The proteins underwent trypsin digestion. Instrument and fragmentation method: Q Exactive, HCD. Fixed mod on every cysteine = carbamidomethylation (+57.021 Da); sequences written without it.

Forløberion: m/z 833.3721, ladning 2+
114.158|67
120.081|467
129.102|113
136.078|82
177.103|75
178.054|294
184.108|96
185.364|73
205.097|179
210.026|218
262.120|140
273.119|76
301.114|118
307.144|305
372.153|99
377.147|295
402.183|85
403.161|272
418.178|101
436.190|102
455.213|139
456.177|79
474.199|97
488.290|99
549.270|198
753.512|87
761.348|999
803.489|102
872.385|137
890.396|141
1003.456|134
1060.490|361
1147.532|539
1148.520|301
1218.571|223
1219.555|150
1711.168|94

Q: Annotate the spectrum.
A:
307.14  y(2) +CK
436.19  y(3) +E
549.27  y(4) +L
761.35  y(6) +PD
890.40  y(7) +E
1060.49  y(9) +GL
1147.53  y(10) +S
1218.57  y(11) +A
205.10  b(2) +FG
262.12  b(3) +G
377.15  b(4) +D
129.10  y(1)-H2O
418.18  y(3)-H2O
872.39  y(7)-H2O
177.10  a(2)
301.11  internal GGDA
455.21  internal LEPD
120.08  imm F

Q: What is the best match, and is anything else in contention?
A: FGGDAASGLEPDLECK [almost certain]

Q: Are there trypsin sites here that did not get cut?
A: Missed cleavages: none.